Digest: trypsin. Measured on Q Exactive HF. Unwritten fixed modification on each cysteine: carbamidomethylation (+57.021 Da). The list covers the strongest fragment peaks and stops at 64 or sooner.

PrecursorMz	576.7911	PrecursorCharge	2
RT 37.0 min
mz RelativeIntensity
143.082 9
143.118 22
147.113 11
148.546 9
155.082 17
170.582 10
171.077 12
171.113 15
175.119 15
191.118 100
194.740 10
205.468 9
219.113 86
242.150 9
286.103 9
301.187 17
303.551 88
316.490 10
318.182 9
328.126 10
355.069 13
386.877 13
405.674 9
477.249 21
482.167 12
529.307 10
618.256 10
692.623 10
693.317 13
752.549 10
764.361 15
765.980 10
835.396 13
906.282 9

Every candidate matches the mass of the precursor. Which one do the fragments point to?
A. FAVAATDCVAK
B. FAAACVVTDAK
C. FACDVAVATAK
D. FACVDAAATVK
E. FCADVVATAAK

Answer: A
Matched b and y ions by option: 7 for A, 2 for B, 2 for C, 2 for D and 1 for E.

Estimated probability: 0.99
Fragment ions:
191.118,a2
219.113,b2
143.118,int. AV-CO
477.249,y4
764.361,y7
171.113,int. AV
835.396,y8
693.317,y6
147.113,y1
143.082,int. AA
318.182,b3
242.150,int. AVA